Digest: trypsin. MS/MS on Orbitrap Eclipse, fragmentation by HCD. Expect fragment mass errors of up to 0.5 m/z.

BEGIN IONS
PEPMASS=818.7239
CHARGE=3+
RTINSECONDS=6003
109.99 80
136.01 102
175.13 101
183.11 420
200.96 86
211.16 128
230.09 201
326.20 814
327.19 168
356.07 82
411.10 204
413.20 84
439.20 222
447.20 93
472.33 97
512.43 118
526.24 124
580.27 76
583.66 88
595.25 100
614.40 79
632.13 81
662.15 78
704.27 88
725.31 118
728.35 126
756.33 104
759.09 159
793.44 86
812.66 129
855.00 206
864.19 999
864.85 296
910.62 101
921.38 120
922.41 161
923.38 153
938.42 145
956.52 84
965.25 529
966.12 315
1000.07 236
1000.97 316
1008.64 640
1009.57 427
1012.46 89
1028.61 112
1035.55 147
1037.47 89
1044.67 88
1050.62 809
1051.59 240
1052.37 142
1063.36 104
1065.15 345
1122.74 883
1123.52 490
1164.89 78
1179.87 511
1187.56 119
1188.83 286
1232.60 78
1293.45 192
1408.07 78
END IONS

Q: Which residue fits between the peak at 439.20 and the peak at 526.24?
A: A residue mass of 87.03, that of serine (S), matches the observed gap of 87.04.

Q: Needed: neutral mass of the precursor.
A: From (m/z − 1.00728) × 3 we get 2453.150 Da.

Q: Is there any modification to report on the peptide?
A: Yes, namely carbamidomethylation on C19.

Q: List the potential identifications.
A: PLDISSDPLNQSHPSGMLC(+57.02)VMR
Chance of being right: 0.99

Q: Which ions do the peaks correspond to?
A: 109.99 -> imm. H, 175.13 -> y1, 183.11 -> a2, 211.16 -> b2, 326.20 -> b3, 439.20 -> b4, 526.24 -> b5, 595.25 -> b6-H2O, 728.35 -> b7, 759.09 -> y13(2+), 855.00 -> y15-H2O(2+), 864.19 -> y15(2+), 921.38 -> y16(2+), 938.42 -> b9, 965.25 -> y17(2+), 1008.64 -> y18(2+), 1035.55 -> b10-NH3, 1050.62 -> y9, 1051.59 -> y9 M+1, 1065.15 -> y19(2+), 1122.74 -> y20(2+), 1187.56 -> y10